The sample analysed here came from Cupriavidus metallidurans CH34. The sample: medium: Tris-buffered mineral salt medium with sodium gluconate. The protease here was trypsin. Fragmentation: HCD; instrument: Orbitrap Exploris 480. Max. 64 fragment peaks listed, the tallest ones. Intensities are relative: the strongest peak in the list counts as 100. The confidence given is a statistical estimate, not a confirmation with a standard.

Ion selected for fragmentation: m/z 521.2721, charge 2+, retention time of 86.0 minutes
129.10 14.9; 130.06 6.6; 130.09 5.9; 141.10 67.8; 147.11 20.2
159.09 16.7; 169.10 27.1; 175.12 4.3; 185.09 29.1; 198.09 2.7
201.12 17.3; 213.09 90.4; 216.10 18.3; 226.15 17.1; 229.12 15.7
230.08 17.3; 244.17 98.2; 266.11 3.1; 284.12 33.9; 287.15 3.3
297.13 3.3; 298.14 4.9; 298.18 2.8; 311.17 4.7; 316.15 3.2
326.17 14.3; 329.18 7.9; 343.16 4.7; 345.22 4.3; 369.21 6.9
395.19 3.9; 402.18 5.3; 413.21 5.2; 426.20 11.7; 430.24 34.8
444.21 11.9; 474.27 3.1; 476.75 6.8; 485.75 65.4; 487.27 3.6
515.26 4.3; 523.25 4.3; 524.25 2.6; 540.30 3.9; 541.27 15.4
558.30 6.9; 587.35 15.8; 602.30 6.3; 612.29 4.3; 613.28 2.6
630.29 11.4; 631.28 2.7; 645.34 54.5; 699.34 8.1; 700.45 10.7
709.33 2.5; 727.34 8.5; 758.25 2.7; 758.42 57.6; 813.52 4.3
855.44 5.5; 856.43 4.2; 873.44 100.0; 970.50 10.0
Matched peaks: y1+ +K at 147.11, y2+ +P at 244.17, y3+ +W at 430.24, y4+ +Q at 558.30, y5+ +S at 645.34, y6+ +L at 758.42, y7+ +D at 873.44, y8+ +P at 970.50, y8++ at 485.75, b2+ +AP at 169.10, b3+ +D at 284.12, b6+ +LSQ at 612.29, y1-H2O+ at 129.10, y1-NH3+ at 130.09, y2-H2O+ at 226.15, y4-H2O+ at 540.30, y7-NH3+ at 856.43, y8-H2O++ at 476.75, b3-H2O+ at 266.11, a2+ at 141.10, internal PD-CO at 185.09, internal SQ-H2O at 198.09, internal LS at 201.12, internal PD at 213.09, internal SQ at 216.10, internal DL at 229.12, internal DLS-H2O at 298.14, internal LSQ-H2O at 311.17, internal DLS at 316.15, internal PDL at 326.17, internal LSQ at 329.18, internal SQW at 402.18, internal DLSQ at 444.21, internal LSQW at 515.26, internal PDLSQW at 727.34, immonium W at 159.09
Interpretation: APDLSQWPK - near certain
Modified residues: none; Formula: C48H72N12O14; Matched intensity: 84%; Cleavages seen: 8 of 8; Taxon: Cupriavidus metallidurans; Precursor neutral mass: 1040.530 Da; Cleavage: one end was not made by the enzyme; Order taken from the database: none